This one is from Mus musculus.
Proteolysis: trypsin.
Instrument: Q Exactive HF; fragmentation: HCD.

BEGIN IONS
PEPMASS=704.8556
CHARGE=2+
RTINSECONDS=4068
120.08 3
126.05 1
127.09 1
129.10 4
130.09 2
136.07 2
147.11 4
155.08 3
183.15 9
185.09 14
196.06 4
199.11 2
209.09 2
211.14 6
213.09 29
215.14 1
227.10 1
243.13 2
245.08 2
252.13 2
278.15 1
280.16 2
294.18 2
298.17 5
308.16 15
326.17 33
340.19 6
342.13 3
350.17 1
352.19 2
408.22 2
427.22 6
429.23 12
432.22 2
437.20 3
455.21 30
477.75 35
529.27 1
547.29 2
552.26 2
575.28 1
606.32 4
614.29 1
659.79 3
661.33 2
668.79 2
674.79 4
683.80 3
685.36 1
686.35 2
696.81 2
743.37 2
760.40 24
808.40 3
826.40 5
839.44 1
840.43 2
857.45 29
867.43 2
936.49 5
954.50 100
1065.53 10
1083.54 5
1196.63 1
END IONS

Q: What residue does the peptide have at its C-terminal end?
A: K, that is, lysine.

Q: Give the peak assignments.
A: 120.08 (imm. F), 127.09 (int PG-CO), 129.10 (y1-H2O), 130.09 (y1-NH3), 147.11 (y1), 155.08 (int PG), 183.15 (int PI-CO), 185.09 (a2), 199.11 (int PT), 209.09 (int EP-H2O), 211.14 (int PI), 213.09 (b2), 215.14 (int IE-CO), 227.10 (int EP), 243.13 (int IE), 252.13 (int PPG), 294.18 (y2), 298.17 (a3), 308.16 (b3-H2O), 326.17 (b3), 340.19 (int PIE), 352.19 (y6++), 408.22 (y3), 427.22 (a4), 429.23 (y8++), 437.20 (b4-H2O), 455.21 (b4), 477.75 (y9++), 547.29 (int PPGPPT), 552.26 (b5), 606.32 (y5), 685.36 (y6-H2O), 686.35 (y6-NH3), 743.37 (y7-NH3), 760.40 (y7), 839.44 (y8-H2O), 857.45 (y8), 936.49 (y9-H2O), 954.50 (y9), 1065.53 (y10-H2O), 1083.54 (y10), 1196.63 (y11)

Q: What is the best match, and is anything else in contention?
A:
* DPIEPPGPPTNFK [very strong]

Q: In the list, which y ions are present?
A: y1, y2, y3, y5, y6, y7, y8, y9, y10 and y11.

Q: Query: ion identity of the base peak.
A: You are looking at y9 at m/z 954.50, which corresponds to the last 9 residues (PPGPPTNFK), charge 1+.

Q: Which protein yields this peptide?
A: Titin (Ttn, A2ASS6), residues 20281 to 20293.